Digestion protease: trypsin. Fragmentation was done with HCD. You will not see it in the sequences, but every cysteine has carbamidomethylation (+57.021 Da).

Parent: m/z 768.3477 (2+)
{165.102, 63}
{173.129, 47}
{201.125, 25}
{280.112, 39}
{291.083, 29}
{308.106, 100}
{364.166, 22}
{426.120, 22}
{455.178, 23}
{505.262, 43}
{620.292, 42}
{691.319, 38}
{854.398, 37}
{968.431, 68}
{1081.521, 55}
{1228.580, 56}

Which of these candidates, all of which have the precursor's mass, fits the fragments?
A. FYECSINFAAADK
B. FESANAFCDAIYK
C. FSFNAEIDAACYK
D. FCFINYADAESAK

Final answer: D, FCFINYADAESAK. The counts of b and y ions that match are 0 for A, 0 for B, 0 for C and 9 for D.

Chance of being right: 0.99
What each peak is: 201.13 -> y2-NH3+, 280.11 -> a2+, 308.11 -> b2+, 455.18 -> b3+, 505.26 -> y5+, 620.29 -> y6+, 691.32 -> y7+, 854.40 -> y8+, 968.43 -> y9+, 1081.52 -> y10+, 1228.58 -> y11+